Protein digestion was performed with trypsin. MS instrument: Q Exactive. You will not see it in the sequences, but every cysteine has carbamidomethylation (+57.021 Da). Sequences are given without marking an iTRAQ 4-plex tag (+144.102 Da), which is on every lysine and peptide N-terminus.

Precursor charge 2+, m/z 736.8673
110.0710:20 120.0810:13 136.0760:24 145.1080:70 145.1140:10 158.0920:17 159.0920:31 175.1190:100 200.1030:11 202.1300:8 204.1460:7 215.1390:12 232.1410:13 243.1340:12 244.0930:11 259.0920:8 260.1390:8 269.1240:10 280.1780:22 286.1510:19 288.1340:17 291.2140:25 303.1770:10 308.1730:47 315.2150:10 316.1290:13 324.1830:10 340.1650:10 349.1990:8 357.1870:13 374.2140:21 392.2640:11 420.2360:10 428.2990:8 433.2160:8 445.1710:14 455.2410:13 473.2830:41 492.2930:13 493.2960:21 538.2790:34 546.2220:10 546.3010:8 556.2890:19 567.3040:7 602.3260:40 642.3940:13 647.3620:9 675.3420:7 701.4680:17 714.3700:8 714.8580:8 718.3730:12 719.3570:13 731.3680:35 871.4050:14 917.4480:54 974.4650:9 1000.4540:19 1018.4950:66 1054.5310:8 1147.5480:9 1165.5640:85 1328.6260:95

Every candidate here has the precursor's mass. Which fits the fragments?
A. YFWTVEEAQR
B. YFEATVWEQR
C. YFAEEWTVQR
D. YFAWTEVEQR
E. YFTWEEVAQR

Result: E, YFTWEEVAQR. Ion types: b and y; matched: 8 for A, 6 for B, 6 for C, 6 for D and 14 for E.

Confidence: 99%
Labelled peaks: 120.0810 (F immonium) | 136.0760 (Y immonium) | 145.1080 (whole tag) | 158.0920 (y1-NH3) | 159.0920 (W immonium) | 175.1190 (y1) | 200.1030 (internal AQ) | 259.0920 (internal EE) | 260.1390 (internal TW-CO) | 280.1780 (a1) | 286.1510 (y2-NH3) | 288.1340 (internal TW) | 303.1770 (y2) | 308.1730 (b1) | 316.1290 (internal WE) | 357.1870 (y3-NH3) | 374.2140 (y3) | 445.1710 (internal WEE) | 455.2410 (b2) | 473.2830 (y4) | 538.2790 (b3-H2O) | 546.2220 (internal TWEE) | 556.2890 (b3) | 602.3260 (y5) | 731.3680 (y6) | 871.4050 (b5) | 917.4480 (y7) | 1000.4540 (b6) | 1018.4950 (y8) | 1147.5480 (y9-H2O) | 1165.5640 (y9)